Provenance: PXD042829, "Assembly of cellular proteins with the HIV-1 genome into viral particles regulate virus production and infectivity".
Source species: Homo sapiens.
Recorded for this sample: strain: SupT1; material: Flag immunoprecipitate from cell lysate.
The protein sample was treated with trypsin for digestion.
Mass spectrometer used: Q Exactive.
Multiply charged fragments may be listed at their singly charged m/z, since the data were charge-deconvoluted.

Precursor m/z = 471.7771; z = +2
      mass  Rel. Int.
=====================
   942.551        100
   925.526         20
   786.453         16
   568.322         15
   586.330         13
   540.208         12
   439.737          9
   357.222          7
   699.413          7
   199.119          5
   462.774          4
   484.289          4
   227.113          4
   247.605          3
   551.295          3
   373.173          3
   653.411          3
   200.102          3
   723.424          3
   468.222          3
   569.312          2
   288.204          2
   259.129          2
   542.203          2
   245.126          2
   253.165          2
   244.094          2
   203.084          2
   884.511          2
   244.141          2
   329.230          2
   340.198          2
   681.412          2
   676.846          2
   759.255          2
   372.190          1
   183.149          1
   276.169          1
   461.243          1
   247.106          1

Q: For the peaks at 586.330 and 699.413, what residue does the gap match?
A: A gap of 113.083 fits leucine or isoleucine (L/I), residue mass 113.084.

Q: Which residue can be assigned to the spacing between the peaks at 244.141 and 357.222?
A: Observed 113.081, residue mass 113.084, matched to leucine or isoleucine (L/I).

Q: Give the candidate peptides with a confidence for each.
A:
1. RSLPNLSR (high)

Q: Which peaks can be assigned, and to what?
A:
| m/z | ion |
|---|---|
| 942.551 | prec |
| 786.453 | y7 |
| 568.322 | b5 |
| 586.330 | y5 |
| 357.222 | b3 |
| 699.413 | y6 |
| 462.774 | prec-18^2 |
| 227.113 | b2-17 |
| 551.295 | b5-17 |
| 653.411 | a6 |
| 569.312 | y5-17 |
| 245.126 | y2-17 |
| 244.141 | b2 |
| 329.230 | a3 |
| 340.198 | b3-17 |
| 681.412 | b6 |

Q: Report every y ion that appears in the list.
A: y5, y6 and y7.